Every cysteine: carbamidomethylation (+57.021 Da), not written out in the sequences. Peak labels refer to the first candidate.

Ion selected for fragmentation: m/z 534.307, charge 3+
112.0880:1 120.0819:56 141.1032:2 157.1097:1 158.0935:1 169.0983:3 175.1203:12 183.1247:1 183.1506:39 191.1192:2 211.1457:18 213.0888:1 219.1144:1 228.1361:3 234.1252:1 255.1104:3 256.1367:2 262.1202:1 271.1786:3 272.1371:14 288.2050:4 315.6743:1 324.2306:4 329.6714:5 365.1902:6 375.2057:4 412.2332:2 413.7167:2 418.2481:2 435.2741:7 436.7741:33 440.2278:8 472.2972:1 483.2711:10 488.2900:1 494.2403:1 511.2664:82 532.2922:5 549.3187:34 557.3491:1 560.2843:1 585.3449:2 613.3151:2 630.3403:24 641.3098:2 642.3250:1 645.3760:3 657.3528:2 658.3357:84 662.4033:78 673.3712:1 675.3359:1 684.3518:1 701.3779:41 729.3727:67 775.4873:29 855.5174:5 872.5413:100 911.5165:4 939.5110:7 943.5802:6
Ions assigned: 175.1203 -> y1 +R, 288.2050 -> y2 +L, 435.2741 -> y3 +F, 549.3187 -> y4 +N, 662.4033 -> y5 +L, 775.4873 -> y6 +I, 872.5413 -> y7 +P, 436.7741 -> y7++, 943.5802 -> y8 +A, 472.2972 -> y8++, 272.1371 -> b2 +RD, 440.2278 -> b4 +PA, 511.2664 -> b5 +A, 256.1367 -> b5++, 658.3357 -> b6 +F, 329.6714 -> b6++, 729.3727 -> b7 +A, 365.1902 -> b7++, 413.7167 -> b8++ +P, 939.5110 -> b9 +I, 657.3528 -> b12++ +LNF, 157.1097 -> y1-H2O, 158.0935 -> y1-NH3, 271.1786 -> y2-NH3, 418.2481 -> y3-NH3, 532.2922 -> y4-NH3, 645.3760 -> y5-NH3, 855.5174 -> y7-NH3, 255.1104 -> b2-NH3, 494.2403 -> b5-NH3, 641.3098 -> b6-NH3, 412.2332 -> a4, 483.2711 -> a5, 630.3403 -> a6, 701.3779 -> a7, 911.5165 -> a9, 141.1032 -> int PA-CO, 169.0983 -> int PA, 183.1506 -> int PI-CO, 191.1192 -> int AF-CO, 211.1457 -> int PI, 213.0888 -> int DP, 219.1144 -> int AF, 228.1361 -> int LN, 234.1252 -> int NF-CO, 262.1202 -> int NF, 324.2306 -> int PIL, 375.2057 -> int LNF, 488.2900 -> int ILNF, 585.3449 -> int PILNF, 112.0880 -> imm(R-NH3), 120.0819 -> imm(F)
Suggested sequence: RDPAAFAPILNFLR
Certainty: secure
PTMs: none; Molecular formula: C75H117N21O18; Theoretical neutral mass: 1599.8885 Da; Matched intensity: 99%; Protein: BTB/POZ domain-containing protein KCTD3 (KCTD3, Q9Y597); Residues: 66-79; Order not shown by the fragments: R1-D2, P3-A4

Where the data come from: Sampled organism(s): Homo sapiens. The peptide ions were fragmented by HCD.